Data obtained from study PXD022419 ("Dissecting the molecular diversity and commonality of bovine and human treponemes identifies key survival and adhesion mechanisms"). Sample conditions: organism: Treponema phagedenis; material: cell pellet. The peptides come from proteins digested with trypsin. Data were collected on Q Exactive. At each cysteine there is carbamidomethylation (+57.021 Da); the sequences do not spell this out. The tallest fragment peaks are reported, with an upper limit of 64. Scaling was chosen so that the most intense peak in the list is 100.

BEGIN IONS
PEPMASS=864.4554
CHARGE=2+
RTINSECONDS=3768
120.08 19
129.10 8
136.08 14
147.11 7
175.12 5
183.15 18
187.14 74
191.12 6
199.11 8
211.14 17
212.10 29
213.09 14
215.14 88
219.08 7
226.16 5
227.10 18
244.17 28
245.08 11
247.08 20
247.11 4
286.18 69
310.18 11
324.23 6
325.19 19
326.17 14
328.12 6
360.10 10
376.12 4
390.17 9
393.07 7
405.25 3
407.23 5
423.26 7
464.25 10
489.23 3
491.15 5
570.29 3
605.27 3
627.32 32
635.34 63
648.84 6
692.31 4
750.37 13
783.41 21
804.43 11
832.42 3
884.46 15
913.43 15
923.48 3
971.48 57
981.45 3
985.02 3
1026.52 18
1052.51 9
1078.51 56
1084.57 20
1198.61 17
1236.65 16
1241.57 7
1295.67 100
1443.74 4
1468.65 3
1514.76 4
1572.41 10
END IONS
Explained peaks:
m/z 147.11: y(1)
m/z 244.17: y(2)
m/z 407.23: y(3)
m/z 464.25: y(4)
m/z 627.32: y(5)
m/z 783.41: y(7)
m/z 884.46: y(8)
m/z 971.48: y(9)
m/z 1084.57: y(10)
m/z 1198.61: y(11)
m/z 1295.67: y(12)
m/z 215.14: b(2)
m/z 286.18: b(3)
m/z 129.10: y(1)-H2O
m/z 226.16: y(2)-H2O
m/z 187.14: a(2)
m/z 212.10: internal PN
m/z 325.19: internal PNI
m/z 570.29: internal PNISTG
m/z 120.08: immonium F
m/z 136.08: immonium Y
Peptide matches:
1. TIAFPNISTGVYGYPK (prob. 99%)
Modified residues: none | Intensity explained: 58% | Bonds covered: 13 of 15 | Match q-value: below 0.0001 | Precursor neutral mass: 1726.896 Da | Residues whose order the peaks leave open: T1-I2, G10-V11
Likely also present: MDEDPILYDPDIYK [z=2] - b(2) 247.08, y(2) 310.18, b(3) 376.12, y(3) 423.26, b(4) 491.15, y(5) 635.34, y(6) 750.37, y(7) 913.43, y(8) 1026.52, y(10) 1236.65